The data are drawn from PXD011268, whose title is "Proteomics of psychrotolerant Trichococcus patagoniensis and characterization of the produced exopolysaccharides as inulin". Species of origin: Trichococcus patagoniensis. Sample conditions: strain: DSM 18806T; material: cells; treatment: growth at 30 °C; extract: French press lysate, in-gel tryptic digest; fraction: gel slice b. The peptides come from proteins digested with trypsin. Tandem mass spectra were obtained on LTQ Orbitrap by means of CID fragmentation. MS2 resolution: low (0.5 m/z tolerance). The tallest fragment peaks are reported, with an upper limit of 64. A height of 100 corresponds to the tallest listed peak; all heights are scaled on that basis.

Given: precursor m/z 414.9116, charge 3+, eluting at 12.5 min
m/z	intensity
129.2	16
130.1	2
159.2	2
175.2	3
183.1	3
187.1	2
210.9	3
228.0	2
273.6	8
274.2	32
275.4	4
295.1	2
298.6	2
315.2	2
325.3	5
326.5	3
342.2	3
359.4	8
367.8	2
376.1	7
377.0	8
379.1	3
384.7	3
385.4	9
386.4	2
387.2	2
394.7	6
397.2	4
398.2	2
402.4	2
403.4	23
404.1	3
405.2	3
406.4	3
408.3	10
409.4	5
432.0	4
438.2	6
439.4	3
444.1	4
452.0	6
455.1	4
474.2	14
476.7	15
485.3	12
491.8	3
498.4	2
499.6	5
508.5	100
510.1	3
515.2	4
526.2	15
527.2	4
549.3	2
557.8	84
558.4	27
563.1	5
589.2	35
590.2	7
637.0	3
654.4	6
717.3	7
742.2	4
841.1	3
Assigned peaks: y1 = 175.2, y2 = 274.2, b3 = 342.2, b7^2 = 385.4, y7^2 = 394.7, b4-NH3 = 438.2, y4 = 474.2, b9-NH3^2 or b9-H2O^2 = 476.7, b9^2 = 485.3, y9^2 = 508.5, y10^2 = 557.8, y5 = 589.2, y5 13C = 590.2, b6 = 654.4, y6 = 717.3
Interpretation: KVNIAKDAEVR
Posterior probability: 99%
Could also be: n/a
Mods: none; Error: +3.0 ppm; Bonds covered: 9 of 10; From protein: Glucose-1-phosphate adenylyltransferase (C8U37_105120, A0A2T5IN24); Location: 320-330; Order not shown by the fragments: A8-E9